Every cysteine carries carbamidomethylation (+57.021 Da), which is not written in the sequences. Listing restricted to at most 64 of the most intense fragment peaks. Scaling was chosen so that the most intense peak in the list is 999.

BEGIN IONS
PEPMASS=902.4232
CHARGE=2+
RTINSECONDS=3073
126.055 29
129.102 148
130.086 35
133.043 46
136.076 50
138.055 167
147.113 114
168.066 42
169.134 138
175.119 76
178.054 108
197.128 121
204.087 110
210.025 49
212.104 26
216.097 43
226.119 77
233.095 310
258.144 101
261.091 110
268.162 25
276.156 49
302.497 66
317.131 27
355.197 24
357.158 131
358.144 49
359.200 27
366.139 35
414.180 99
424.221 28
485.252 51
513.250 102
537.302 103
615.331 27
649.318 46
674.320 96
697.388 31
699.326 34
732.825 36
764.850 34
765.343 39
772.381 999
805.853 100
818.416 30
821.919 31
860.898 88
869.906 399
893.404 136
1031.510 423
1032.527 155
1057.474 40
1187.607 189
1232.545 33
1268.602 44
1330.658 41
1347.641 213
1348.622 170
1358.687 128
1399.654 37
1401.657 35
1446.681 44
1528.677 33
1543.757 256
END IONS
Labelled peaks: no assignments
Top hit: no reliable match
Observed mass: 1802.832 Da

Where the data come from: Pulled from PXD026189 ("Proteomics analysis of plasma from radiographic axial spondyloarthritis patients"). Taxonomy: Homo sapiens. Experimental condition: material: depleted plasma; treatment: adalimumab; clinical group: axial spondyloarthritis, non-responder. Proteins were digested with trypsin. For these measurements the instrument was Q Exactive HF.